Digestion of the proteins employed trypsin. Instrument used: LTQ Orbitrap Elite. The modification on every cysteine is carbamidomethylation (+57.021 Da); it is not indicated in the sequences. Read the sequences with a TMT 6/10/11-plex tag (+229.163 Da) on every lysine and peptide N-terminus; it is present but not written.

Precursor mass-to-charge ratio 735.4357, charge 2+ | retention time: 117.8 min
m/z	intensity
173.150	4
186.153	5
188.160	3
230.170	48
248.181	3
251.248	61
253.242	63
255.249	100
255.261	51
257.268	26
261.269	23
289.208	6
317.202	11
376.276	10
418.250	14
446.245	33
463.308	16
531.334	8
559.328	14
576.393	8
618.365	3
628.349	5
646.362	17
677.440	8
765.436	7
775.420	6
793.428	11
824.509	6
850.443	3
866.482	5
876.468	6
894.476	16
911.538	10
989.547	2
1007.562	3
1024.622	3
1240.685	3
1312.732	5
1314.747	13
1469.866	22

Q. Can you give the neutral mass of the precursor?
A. First m/z − 1.00728, then × 2: 1468.857 Da.

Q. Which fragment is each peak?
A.
ion	m/z
y1 +K	376.276
y2 +S	463.308
y3 +I	576.393
y4 +T	677.440
y5 +F	824.509
y6 +S	911.538
y7 +I	1024.622
b1 +S	317.202
b2 +E	446.245
b3 +I	559.328
b4 +S	646.362
b5 +F	793.428
b6 +T	894.476
b7 +I	1007.562
b4-H2O	628.349
b5-H2O	775.420
b6-H2O	876.468
b7-H2O	989.547
a1	289.208
a2	418.250
a3	531.334
a4	618.365
a5	765.436
a6	866.482
prec	1469.866
whole tag	230.170

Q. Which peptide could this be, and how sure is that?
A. SEISFTISK
Assignment confidence: 0.99

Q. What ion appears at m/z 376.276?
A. m/z 376.276 is y1: the last residue (K), charge 1+.

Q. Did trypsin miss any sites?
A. No missed sites.